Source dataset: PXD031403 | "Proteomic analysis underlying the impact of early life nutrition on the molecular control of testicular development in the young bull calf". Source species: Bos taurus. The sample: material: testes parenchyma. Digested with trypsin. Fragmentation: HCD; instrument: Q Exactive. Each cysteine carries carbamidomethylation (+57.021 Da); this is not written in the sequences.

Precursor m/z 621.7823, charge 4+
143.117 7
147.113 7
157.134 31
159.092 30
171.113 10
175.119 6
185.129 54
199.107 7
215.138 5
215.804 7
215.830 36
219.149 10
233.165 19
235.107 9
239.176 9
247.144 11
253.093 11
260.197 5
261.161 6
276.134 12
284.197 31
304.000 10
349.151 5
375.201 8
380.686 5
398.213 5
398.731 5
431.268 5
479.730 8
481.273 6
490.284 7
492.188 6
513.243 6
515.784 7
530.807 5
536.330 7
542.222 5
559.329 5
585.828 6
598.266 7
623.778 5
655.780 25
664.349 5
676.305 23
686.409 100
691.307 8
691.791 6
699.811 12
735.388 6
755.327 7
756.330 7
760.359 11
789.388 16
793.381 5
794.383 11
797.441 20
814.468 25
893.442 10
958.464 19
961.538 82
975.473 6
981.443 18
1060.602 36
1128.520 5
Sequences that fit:
1. DHM(ox)VTMHDVLDAQWLYDNHK 55%
2. DHMVTM(ox)HDVLDAQWLYDNHK 40%
Precursor neutral mass: 2483.100 Da
What each peak is, taking the likeliest candidate: 147.113: y1; 159.092: Imm-W; 253.093: b2; 398.213: y3; 479.730: y7-NH3^2+; 492.188: b8^2+; 513.243: y4; 598.266: b10^2+; 655.780: b11^2+; 676.305: y5; 755.327: b13^2+; 789.388: y6; 975.473: y7